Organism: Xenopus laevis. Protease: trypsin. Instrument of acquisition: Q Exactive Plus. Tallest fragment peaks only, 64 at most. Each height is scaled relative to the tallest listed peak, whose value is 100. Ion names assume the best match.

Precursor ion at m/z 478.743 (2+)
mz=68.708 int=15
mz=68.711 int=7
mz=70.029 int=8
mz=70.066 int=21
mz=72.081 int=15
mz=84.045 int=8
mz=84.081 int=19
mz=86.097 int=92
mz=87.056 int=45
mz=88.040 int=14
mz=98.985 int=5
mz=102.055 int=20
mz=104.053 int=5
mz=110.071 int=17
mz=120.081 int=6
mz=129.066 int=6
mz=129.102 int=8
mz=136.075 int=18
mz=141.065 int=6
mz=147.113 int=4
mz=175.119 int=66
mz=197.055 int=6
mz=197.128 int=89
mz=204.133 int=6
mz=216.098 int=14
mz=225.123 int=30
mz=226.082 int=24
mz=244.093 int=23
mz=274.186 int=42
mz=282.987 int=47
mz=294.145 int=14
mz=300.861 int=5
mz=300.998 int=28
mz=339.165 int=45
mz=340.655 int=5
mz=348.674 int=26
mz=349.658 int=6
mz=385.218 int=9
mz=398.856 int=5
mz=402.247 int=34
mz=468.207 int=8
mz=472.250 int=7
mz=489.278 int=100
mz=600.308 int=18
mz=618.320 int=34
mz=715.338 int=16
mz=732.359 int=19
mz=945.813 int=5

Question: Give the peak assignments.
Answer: y1 +R (175.119) | y2 +V (274.186) | y3 +Q (402.247) | y4 +S (489.278) | y5 +E (618.320) | y6 +N (732.359) | b2 +(pyro)-QL (225.123) | b3 +N (339.165) | b4 +E (468.207) | y3-NH3 (385.218) | y4-NH3 (472.250) | y5-H2O (600.308) | y6-NH3 (715.338) | a1 (84.045) | a2 (197.128) | int. SQ (216.098) | int. NE-H2O (226.082) | int. NE (244.093) | Imm-V (72.081) | Imm-L/I (86.097) | Imm-N (87.056) | Imm-E (102.055)

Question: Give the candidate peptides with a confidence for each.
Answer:
1) (pyro)-QLNESQVR - near certain

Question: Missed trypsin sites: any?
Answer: No.

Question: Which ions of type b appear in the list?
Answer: b2, b3 and b4.